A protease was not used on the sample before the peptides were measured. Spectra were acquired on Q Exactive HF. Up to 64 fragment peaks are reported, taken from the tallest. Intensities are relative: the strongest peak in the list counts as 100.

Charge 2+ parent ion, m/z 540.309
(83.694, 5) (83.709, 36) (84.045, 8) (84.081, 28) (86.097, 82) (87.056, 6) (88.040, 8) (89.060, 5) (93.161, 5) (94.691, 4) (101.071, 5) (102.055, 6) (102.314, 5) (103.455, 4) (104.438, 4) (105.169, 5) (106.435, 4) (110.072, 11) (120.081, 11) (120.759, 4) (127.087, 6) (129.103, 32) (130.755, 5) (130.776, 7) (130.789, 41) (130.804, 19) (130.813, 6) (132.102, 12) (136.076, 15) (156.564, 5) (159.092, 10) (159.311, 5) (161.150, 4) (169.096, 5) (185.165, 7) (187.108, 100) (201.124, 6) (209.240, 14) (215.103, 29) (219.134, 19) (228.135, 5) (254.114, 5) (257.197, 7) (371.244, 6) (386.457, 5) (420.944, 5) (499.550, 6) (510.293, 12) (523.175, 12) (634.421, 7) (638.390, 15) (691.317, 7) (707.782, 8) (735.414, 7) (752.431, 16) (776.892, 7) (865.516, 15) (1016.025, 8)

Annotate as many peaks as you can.
132.102 -> y1 +L, 219.134 -> y2 +S, 510.293 -> y4 +KY, 638.390 -> y5 +K, 752.431 -> y6 +N, 865.516 -> y7 +L, 215.103 -> b2 +DV, 201.124 -> y2-H2O, 88.040 -> a1, 187.108 -> a2, 228.135 -> int(LN), 257.197 -> int(KK), 84.081 -> imm K-NH3, 86.097 -> imm L/I, 87.056 -> imm N, 136.076 -> imm Y

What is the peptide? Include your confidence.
{"DVLNKKYSL": 0.99}